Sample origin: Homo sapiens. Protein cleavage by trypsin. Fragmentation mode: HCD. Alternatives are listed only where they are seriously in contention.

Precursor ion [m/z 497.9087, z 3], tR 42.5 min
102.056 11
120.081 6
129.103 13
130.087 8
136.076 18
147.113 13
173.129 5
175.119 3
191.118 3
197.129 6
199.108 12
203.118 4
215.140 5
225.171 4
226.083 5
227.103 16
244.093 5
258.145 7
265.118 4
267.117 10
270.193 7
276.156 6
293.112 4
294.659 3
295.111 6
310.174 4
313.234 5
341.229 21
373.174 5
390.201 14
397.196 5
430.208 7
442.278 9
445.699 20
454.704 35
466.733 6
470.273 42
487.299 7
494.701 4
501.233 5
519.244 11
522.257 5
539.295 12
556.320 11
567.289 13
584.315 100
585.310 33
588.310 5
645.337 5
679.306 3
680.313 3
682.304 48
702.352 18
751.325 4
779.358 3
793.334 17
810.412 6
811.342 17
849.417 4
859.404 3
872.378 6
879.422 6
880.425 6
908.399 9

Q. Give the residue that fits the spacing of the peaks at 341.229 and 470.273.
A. A gap of 129.044 fits glutamate (E), residue mass 129.043.

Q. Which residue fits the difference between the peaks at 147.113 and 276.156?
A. The gap comes to 129.043. The residue that fits is glutamate (E), residue mass 129.043.

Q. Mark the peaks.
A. 147.113 y1 +K, 276.156 y2 +E, 390.201 y3 +N, 519.244 y4 +E, 682.304 y5 +Y, 811.342 y6 +E, 908.399 y7 +P, 454.704 y7++, 270.193 b2 +RL, 341.229 b3 +A, 470.273 b4 +E, 584.315 b5 +N, 810.412 b7 +PE, 129.103 y1-H2O, 130.087 y1-NH3, 258.145 y2-H2O, 373.174 y3-NH3, 501.233 y4-H2O, 793.334 y6-H2O, 445.699 y7-H2O++, 567.289 b5-NH3, 397.196 b7-NH3++, 313.234 a3, 442.278 a4, 556.320 a5, 199.108 PE-CO internal, 226.083 EN-H2O internal, 227.103 PE internal, 244.093 EN internal, 265.118 EY-CO internal, 293.112 EY internal, 102.056 Imm-E, 136.076 Imm-Y

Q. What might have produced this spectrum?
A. RLAENPEYENEK 99%